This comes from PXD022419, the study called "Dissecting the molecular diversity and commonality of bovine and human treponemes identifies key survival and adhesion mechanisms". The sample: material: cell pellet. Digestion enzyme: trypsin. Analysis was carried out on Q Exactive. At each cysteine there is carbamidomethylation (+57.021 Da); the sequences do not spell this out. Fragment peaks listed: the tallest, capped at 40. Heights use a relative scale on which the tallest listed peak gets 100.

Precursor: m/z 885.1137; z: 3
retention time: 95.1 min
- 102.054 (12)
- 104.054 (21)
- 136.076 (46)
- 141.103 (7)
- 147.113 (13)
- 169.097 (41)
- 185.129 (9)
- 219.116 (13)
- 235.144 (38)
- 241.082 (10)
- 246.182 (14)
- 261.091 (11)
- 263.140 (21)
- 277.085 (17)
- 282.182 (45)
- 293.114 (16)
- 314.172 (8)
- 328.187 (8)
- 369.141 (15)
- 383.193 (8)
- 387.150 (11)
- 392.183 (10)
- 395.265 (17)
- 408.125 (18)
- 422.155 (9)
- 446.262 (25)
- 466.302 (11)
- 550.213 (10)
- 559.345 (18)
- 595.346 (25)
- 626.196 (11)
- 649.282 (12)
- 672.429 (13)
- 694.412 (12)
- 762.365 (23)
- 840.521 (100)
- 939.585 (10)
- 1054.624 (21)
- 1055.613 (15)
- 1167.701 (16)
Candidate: VYEEQISMMEM(+15.99)VLDVPAIIAEVK
Match probability: 35%
Other candidates: VYEEQISMM(+15.99)EMVLDVPAIIAEVK (prob. 30%); VYEEQISM(+15.99)MEMVLDVPAIIAEVK (prob. 30%)
Positional isomers that this scan does not fully resolve.
Protein match: Glycine/sarcosine/betaine reductase complex component A (HMPREF9195_02118, A0AA87TE84); Measured neutral mass: 2652.319 Da
Ion assignments for the first candidate:
- immonium E, 102.054
- immonium M, 104.054
- immonium Y, 136.076
- internal-PA-CO, 141.103
- y1, 147.113
- internal-PA, 169.097
- internal-AI, 185.129
- a2, 235.144
- y2, 246.182
- internal-ME, 261.091
- b2, 263.140
- internal-EM(+15.99), 277.085
- internal-PAI, 282.182
- internal-YE, 293.114
- internal-IAE, 314.172
- internal-VLD, 328.187
- internal-EEQ-H2O, 369.141
- internal-DVPA, 383.193
- internal-EEQ, 387.150
- b3, 392.183
- internal-PAII, 395.265
- internal-MEM(+15.99), 408.125
- internal-YEE, 422.155
- y4, 446.262
- internal-PAIIA, 466.302
- internal-YEEQ, 550.213
- y5, 559.345
- internal-PAIIAE, 595.346
- b5, 649.282
- y6, 672.429
- b6, 762.365
- y8, 840.521
- y9, 939.585
- y10, 1054.624
- y11, 1167.701